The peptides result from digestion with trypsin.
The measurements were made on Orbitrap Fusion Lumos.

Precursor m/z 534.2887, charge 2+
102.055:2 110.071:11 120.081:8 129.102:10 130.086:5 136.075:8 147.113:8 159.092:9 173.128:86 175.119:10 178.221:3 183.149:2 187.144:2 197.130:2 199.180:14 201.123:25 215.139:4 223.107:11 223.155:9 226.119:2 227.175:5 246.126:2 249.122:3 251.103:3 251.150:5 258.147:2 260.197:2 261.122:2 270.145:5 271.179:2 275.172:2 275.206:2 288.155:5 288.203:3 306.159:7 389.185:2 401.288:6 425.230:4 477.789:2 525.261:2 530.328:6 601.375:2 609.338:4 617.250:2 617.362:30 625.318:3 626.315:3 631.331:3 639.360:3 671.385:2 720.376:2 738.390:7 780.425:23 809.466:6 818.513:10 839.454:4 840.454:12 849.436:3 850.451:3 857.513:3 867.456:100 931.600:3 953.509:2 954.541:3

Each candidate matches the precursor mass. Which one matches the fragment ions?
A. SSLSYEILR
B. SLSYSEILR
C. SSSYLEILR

Option: B; peptide: SLSYSEILR.

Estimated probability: 99%
Assigned peaks:
| m/z | ion |
|---|---|
| 102.055 | imm(E) |
| 136.075 | imm(Y) |
| 173.128 | a2 |
| 175.119 | y1 |
| 199.180 | internal IL-CO |
| 201.123 | b2 |
| 223.107 | internal SY-CO |
| 227.175 | internal IL |
| 251.103 | internal SY |
| 270.145 | b3-H2O |
| 271.179 | y2-NH3 |
| 288.155 | b3 |
| 288.203 | y2 |
| 401.288 | y3 |
| 425.230 | y7-H2O++ |
| 530.328 | y4 |
| 617.362 | y5 |
| 780.425 | y6 |
| 867.456 | y7 |
Probably co-isolated: HILQFVAIK (2+), giving y1 147.113, b2 251.150, y2 260.197, b5 639.360, b7 809.466, y7 818.513, y8 931.600